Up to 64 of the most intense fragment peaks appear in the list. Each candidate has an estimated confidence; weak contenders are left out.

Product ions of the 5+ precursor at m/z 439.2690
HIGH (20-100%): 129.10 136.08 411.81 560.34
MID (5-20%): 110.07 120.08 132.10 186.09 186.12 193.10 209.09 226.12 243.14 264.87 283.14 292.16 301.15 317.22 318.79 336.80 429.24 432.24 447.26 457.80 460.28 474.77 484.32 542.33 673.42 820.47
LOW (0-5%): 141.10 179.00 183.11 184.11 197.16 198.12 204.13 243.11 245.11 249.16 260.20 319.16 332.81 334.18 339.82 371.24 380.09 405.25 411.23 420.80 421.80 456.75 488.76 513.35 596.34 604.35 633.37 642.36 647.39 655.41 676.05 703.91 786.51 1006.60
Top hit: INKKIYKIGQGYLIKDGKL - 0.98
Modifications: none
Molecular formula: C103H174N26O26
Monoisotopic mass: 2191.3093 Da
Share of listed intensity explained: 32%
Cleavages seen: 10 of 18
Matched peaks: {"132.10": "y1", "136.08": "imm(Y)", "243.11": "GQG internal", "260.20": "y2", "301.15": "KDG internal", "317.22": "y3", "334.18": "GYL internal", "371.24": "NKK internal", "405.25": "KIY internal", "429.24": "KDGK internal", "432.24": "y4", "484.32": "b4", "542.33": "y5-H2O", "560.34": "y5", "596.34": "y11^2", "655.41": "y6-H2O", "673.42": "y6", "703.91": "b12^2", "786.51": "y7", "1006.60": "y9"}

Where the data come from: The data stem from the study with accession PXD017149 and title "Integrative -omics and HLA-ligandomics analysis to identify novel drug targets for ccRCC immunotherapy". Biological source: Homo sapiens. Experimental condition: material: tumor tissue; clinical group: clear cell renal cell carcinoma; extract: HLA class II peptides (Tü39 and L243 immunoprecipitation). No protease was used to prepare these peptides. Mass spectrometer: LTQ Orbitrap. Fragmentation method: HCD.